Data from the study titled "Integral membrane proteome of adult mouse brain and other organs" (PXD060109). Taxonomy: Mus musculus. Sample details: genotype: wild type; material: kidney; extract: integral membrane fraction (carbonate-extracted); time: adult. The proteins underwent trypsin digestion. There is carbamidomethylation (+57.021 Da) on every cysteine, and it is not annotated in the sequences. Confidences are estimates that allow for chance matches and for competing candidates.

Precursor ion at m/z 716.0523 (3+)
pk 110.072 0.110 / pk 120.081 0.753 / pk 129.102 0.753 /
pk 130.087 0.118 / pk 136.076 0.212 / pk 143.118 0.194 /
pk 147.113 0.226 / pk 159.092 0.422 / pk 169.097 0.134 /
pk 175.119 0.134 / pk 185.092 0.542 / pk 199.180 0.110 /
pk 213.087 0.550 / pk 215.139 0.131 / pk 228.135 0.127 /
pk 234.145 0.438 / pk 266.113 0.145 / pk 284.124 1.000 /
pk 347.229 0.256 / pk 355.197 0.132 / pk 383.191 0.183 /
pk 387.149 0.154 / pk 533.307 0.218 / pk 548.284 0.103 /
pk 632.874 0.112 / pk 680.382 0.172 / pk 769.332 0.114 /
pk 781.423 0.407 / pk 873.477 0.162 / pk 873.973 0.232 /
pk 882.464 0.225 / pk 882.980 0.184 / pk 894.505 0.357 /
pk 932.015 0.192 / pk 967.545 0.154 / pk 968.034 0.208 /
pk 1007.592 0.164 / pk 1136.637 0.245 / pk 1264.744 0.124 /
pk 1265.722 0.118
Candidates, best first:
1. N(+0.98)PAVQEEIKEIITFWLSK (98%)
Calculated mass: 2145.1358 Da | Error: -0.3 ppm | Matched intensity: 84% | Backbone bonds with an ion: 14 of 17 | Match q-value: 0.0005 | Source protein: Amino acid transporter heavy chain SLC3A1 (Slc3a1, Q91WV7) | Observed mass: 2145.135 Da | Order taken from the database: N1-P2, Q5-E7
Fragment matches: y1 147.113 | y2 234.145 | y3 347.229 | y4 533.307 | y5 680.382 | y6 781.423 | y7 894.505 | y8 1007.592 | y9 1136.637 | y10++ 632.874 | y15++ 932.015 | y16++ 967.545 | b2 213.087 | b3 284.124 | b4 383.191 | b7 769.332 | y1-H2O 129.102 | y1-NH3 130.087 | y14-H2O++ 873.477 | y14-NH3++ 873.973 | b3-H2O 266.113 | a2 185.092 | a4 355.197 | internal PA 169.097 | internal IT 215.139 | internal VQ 228.135 | internal QEE 387.149 | internal ITFW 548.284 | immonium F 120.081 | immonium W 159.092